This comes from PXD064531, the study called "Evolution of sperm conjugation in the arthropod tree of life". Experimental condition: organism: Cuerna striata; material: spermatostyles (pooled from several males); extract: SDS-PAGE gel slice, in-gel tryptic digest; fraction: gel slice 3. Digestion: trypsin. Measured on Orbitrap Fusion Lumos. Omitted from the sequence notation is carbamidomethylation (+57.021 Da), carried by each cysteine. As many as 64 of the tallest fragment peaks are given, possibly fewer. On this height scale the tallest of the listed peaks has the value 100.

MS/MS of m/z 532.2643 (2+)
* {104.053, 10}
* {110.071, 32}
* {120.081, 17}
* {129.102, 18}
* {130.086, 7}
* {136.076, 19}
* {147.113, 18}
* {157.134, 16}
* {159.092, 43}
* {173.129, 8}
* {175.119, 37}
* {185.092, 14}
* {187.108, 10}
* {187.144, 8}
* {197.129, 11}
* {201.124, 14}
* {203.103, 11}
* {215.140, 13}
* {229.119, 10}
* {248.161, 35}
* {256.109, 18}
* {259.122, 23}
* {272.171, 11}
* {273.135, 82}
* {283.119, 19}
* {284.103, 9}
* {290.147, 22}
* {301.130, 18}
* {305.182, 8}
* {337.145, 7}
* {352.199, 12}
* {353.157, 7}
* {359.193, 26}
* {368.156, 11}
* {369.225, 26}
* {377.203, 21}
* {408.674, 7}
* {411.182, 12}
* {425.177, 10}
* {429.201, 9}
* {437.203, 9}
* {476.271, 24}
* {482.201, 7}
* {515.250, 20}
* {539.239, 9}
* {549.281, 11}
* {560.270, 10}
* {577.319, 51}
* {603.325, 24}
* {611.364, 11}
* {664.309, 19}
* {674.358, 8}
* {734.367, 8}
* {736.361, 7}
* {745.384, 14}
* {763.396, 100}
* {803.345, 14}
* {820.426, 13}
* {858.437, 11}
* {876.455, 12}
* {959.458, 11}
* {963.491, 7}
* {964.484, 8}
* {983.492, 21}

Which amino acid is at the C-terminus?
Lysine [K].

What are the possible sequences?
NWWTVETK, very strong, 99%

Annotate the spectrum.
129.102 (y1-H2O); 130.086 (y1-NH3); 147.113 (y1); 159.092 (imm W); 173.129 (internal-TV-CO); 201.124 (internal-TV); 229.119 (internal-VE); 248.161 (y2); 273.135 (a2); 283.119 (b2-H2O); 284.103 (b2-NH3); 301.130 (b2); 359.193 (y3-H2O); 377.203 (y3); 476.271 (y4); 577.319 (y5); 745.384 (y6-H2O); 763.396 (y6)